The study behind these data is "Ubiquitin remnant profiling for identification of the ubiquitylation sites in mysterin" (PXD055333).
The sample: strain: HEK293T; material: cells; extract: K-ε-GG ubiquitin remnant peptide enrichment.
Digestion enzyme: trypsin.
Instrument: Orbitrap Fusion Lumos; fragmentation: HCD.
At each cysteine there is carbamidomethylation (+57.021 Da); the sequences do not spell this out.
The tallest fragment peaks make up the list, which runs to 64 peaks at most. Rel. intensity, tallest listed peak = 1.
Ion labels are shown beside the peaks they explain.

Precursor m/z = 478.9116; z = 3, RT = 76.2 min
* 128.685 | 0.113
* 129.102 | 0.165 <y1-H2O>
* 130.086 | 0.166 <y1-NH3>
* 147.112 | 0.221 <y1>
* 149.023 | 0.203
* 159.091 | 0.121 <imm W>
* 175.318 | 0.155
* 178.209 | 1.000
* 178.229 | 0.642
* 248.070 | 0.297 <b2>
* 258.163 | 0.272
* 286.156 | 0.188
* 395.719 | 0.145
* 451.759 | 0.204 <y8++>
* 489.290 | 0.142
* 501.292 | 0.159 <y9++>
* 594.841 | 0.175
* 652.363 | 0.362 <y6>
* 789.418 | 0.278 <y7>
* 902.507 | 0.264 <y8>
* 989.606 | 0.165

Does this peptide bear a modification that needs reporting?
No, none.

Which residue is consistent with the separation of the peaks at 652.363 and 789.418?
Gap 137.055: histidine (H), residue mass 137.059.

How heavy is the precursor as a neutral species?
1433.713 Da, i.e. (m/z − 1.00728) × 3.

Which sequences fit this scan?
SCWVLHAFSSLK [0.99]